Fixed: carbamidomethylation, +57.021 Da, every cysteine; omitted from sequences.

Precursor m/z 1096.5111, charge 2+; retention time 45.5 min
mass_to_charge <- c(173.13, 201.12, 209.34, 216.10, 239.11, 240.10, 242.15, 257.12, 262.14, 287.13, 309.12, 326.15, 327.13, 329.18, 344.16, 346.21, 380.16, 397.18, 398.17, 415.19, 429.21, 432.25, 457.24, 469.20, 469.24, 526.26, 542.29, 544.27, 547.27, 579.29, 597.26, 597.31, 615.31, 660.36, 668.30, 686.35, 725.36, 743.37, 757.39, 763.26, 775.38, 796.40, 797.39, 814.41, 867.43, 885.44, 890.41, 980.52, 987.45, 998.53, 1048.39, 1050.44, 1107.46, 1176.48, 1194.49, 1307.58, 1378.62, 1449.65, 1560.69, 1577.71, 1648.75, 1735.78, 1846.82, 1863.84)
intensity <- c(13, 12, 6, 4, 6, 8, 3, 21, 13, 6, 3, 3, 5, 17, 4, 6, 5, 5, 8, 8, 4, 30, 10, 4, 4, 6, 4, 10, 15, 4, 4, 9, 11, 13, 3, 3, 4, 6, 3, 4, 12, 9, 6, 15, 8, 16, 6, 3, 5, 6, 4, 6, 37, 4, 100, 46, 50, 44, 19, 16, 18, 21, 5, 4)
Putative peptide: SLQQSAQAAISGCDDLDGLDK, very high, 99%
Modifications: only the fixed ones | Theoretical neutral mass: 2191.0063 Da | Precursor mass error: +0.6 ppm | Intensity explained: 87% | Bonds covered: 17 of 20 | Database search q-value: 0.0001 | Taxon: Synechocystis sp.
Fragment ions:
a2 173.13
b2 201.12
internal-QS 216.10
internal-LQ 242.15
internal-QQ 257.12
y2 262.14
internal-QSA 287.13
internal-QQS-H2O 326.15
b3 329.18
internal-QQS 344.16
internal-QQSA 415.19
y4 432.25
b4 457.24
b5-H2O 526.26
b5 544.27
y5 547.27
b6 615.31
y6 660.36
b7-H2O 725.36
b7 743.37
y7 775.38
b8-H2O 796.40
b8-NH3 797.39
b8 814.41
b9-H2O 867.43
b9 885.44
y8 890.41
b10-H2O 980.52
y19-H2O++ 987.45
b10 998.53
y9 1050.44
y10 1107.46
y11-H2O 1176.48
y11 1194.49
y12 1307.58
y13 1378.62
y14 1449.65
y15-NH3 1560.69
y15 1577.71
y16 1648.75
y17 1735.78
y18-NH3 1846.82
y18 1863.84

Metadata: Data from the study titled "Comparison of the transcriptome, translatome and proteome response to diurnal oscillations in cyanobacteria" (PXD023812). The material is from Synechocystis sp. PCC 6803 substr. GT-I. Experimental condition: strain: PCC 6803 substrain GT-I; material: cells; medium: BG-11; setting: turbidostat photobioreactor, artificial day-night light regime, 7% CO2. The peptides come from proteins digested with trypsin. These are HCD spectra acquired on Q Exactive HF.